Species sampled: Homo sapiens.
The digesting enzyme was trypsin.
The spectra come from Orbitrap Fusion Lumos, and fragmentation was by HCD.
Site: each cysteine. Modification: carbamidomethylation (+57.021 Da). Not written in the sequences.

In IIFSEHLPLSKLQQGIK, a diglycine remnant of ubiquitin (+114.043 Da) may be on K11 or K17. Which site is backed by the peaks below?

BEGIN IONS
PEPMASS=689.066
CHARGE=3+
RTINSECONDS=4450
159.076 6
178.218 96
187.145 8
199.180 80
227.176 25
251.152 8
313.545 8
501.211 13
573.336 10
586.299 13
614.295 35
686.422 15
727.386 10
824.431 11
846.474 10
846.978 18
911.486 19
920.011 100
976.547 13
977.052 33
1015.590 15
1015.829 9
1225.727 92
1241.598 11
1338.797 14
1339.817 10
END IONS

The modification resides on K11; written in full, IIFSEHLPLSK(gg)LQQGIK. K11 fits y(5) at 573.336 and y(6) at 686.422; the alternative, K17, fails to.

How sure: 99%
Identified fragments:
* 573.336 = y(5)
* 686.422 = y(6)
* 1015.590 = y(8)
* 1225.727 = y(10)
* 846.474 = y(14)^2
* 920.011 = y(15)^2
* 976.547 = y(16)^2
* 227.176 = b(2)
* 727.386 = b(6)
* 199.180 = a(2)
* 251.152 = internal HL
* 501.211 = internal FSEH
* 846.978 = y(14)^2 13C